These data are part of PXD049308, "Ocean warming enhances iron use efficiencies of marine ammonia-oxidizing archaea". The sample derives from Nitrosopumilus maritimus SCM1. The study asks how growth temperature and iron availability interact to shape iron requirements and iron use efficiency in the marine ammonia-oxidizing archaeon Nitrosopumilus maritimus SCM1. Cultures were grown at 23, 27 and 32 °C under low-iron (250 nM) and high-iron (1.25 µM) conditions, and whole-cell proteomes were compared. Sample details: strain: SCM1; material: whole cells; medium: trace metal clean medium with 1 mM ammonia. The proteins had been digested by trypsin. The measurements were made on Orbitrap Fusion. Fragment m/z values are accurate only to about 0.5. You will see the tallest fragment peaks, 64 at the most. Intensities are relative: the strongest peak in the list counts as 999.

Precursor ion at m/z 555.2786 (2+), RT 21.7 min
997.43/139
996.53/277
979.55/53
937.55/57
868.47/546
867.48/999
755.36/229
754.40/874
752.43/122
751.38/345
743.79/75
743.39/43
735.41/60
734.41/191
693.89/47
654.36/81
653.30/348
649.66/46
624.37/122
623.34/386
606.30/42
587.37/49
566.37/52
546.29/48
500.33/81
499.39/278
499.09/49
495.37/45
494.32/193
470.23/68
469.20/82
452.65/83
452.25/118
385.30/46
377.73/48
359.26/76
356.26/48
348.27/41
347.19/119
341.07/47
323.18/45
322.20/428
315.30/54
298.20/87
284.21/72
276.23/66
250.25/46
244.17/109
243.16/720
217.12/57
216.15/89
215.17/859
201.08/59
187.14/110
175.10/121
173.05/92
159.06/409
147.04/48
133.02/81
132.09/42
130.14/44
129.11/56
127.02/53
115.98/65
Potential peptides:
#1 IEITSEDFR, secure
Modified residues: none | Theoretical neutral mass: 1108.5401 Da | Error: +2.3 ppm | Intensity explained: 56% | Organism: Nitrosopumilus maritimus | Neutral mass: 1108.543 Da
Annotation:
- 867.48: y7
- 754.40: y6
- 215.17: a2
- 243.16: b2
- 868.47: y7 13C
- 322.20: y2
- 653.30: y5
- 996.53: y8
- 755.36: y6 13C
- 997.43: y8 13C
- 175.10: y1
- 654.36: y5 13C
- 979.55: y8-NH3
- 566.37: y4
- 377.73: y6++
- 356.26: b3
- 546.29: precursor-H2O++